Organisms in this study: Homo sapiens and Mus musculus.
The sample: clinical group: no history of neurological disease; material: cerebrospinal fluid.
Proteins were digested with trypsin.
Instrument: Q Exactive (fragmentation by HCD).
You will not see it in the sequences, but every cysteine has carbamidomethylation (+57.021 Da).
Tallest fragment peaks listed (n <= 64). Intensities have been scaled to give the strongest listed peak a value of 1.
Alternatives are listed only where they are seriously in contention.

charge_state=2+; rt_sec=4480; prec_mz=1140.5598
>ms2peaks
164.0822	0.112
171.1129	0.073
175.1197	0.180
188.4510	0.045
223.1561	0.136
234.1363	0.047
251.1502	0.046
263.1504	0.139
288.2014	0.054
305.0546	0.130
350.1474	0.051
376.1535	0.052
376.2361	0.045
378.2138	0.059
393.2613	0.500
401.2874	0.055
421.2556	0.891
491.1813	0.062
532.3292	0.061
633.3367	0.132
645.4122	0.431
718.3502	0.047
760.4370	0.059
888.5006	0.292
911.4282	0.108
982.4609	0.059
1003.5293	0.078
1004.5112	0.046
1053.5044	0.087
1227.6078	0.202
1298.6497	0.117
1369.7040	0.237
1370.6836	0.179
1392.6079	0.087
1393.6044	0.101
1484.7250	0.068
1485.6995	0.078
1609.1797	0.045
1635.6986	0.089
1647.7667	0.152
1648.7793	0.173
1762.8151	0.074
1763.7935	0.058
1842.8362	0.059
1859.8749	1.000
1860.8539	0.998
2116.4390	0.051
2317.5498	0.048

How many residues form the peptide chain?
It has 20 residues.

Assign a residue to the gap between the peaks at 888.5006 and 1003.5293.
That is a gap of 115.0287, so it matches aspartate (D) (residue mass 115.0269).

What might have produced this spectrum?
AVIHPDYDAASHDQDIMLLR
Probability correct: 99%
Lower-ranked matches: n/a

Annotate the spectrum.
b2	171.1129
y1	175.1197
internal IH-CO	223.1561
internal IH	251.1502
y2	288.2014
internal HPD	350.1474
internal PDY	376.1535
a4	393.2613
y3	401.2874
b4	421.2556
internal PDYD	491.1813
y4	532.3292
b6	633.3367
y5	645.4122
y6	760.4370
y7	888.5006
b8	911.4282
b9	982.4609
y8	1003.5293
b10	1053.5044
y10	1227.6078
y11	1298.6497
y12	1369.7040
b13	1392.6079
b13 isotope	1393.6044
y13	1484.7250
b15	1635.6986
y14	1647.7667
y14 isotope	1648.7793
y15	1762.8151
y16-NH3	1842.8362
y16	1859.8749

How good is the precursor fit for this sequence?
The m/z should be 1140.5575 in theory, so the error is +2.0 ppm.

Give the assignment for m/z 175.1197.
The peak at m/z 175.1197 is assigned to y1, which represents the last residue (R), charge 1+.

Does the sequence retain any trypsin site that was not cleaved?
No.